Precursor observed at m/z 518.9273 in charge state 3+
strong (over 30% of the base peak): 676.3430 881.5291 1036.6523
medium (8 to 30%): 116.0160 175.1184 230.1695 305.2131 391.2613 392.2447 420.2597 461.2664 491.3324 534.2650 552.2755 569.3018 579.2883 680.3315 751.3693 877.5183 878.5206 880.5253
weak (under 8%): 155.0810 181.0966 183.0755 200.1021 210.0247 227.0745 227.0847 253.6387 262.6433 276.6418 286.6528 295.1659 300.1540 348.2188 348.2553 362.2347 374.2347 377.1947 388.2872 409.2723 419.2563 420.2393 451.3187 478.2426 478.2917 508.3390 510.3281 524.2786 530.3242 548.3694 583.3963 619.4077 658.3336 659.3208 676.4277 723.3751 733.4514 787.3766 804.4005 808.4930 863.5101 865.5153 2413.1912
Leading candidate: [TMTpro]-SC[Carbamidomethyl]QAQPTTMAR - 99%
Mods: a TMTpro tag on the N-terminus and carbamidomethylation on C2; Theoretical neutral mass: 1553.7615 Da; Cleavages seen: 9 of 10; Organism: Bos taurus; Neutral mass: 1553.760 Da; Order not shown by the fragments: M9-A10
Peak assignments: 175.1184 [y1], 300.1540 [PTT internal], 305.2131 [intact tag], 377.1947 [y3], 392.2447 [b1], 478.2426 [y4], 524.2786 [a2], 534.2650 [b2-H2O], 552.2755 [b2], 579.2883 [y5], 658.3336 [y6-H2O], 659.3208 [y6-NH3], 676.3430 [y6], 680.3315 [b3], 723.3751 [a4], 751.3693 [b4], 787.3766 [y7-NH3], 804.4005 [y7]

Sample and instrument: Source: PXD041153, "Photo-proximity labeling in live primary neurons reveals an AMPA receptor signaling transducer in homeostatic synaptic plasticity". The origin of the sample is Rattus norvegicus. Photo-proximity labeling with antibody-conjugated flavin photocatalysts was used in live primary rat neurons to biotinylate and recover proteins near the GluA1 subunit of AMPA receptors. Enriched proteins were quantified by TMT multiplexed proteomics to find interactors, leading to a calcium sensor involved in homeostatic plasticity. The sample was digested using trypsin. Measured on Orbitrap Exploris 480. Charge deconvolution was applied to those fragments whose charge was readable.